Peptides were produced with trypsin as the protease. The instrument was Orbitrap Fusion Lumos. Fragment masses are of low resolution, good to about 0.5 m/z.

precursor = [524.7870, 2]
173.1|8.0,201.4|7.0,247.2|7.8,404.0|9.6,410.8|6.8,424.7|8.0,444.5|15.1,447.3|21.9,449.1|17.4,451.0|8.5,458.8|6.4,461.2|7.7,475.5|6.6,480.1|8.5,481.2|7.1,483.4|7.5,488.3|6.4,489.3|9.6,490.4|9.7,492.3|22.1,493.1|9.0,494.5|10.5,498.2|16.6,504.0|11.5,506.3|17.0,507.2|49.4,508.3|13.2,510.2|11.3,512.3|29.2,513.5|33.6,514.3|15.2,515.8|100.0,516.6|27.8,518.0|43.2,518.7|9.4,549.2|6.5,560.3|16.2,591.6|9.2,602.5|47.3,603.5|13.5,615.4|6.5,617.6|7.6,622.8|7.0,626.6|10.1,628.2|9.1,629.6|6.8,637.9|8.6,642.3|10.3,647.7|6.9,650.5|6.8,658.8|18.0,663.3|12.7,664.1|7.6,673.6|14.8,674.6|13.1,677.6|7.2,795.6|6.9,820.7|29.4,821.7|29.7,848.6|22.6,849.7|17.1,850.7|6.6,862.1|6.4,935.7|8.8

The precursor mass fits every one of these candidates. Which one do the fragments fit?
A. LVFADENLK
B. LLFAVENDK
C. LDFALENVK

C, peptide LDFALENVK.

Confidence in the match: secure, 99%
Ions assigned: [(201.4, "a2"), (410.8, "y7++"), (447.3, "b4"), (489.3, "y4"), (515.8, "prec-H2O++"), (560.3, "b5"), (602.5, "y5"), (603.5, "y5 iso1"), (673.6, "y6"), (820.7, "y7"), (935.7, "y8")]